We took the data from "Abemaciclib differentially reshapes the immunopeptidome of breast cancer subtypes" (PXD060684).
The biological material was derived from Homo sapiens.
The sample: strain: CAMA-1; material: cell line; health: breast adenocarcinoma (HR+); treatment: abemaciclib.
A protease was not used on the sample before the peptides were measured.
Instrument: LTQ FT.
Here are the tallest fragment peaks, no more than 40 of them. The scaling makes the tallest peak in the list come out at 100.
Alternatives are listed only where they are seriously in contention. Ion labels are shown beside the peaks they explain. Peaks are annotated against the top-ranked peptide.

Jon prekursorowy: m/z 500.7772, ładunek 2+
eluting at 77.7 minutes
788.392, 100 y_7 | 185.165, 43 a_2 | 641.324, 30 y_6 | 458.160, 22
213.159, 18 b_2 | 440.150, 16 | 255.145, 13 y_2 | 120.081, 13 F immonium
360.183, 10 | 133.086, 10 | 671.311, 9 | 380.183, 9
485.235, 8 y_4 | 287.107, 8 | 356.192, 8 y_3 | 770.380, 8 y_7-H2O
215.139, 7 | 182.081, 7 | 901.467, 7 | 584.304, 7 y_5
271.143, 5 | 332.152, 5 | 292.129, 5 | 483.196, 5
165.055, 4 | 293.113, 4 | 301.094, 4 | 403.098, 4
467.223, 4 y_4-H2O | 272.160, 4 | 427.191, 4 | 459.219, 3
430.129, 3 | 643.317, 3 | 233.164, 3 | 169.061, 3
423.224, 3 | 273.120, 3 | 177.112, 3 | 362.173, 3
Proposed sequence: VLFGVETHV
Confidence in the match: 0.99
Could also be: none
Molecular formula: C47H73N11O13
Mass error: +0.9 ppm
Bonds covered: 6 of 8
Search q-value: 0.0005
Source protein: Isochorismatase domain-containing protein 1 (ISOC1, Q96CN7)
Taxon: Homo sapiens
Observed mass: 999.540 Da
Order taken from the database: V1-L2, H8-V9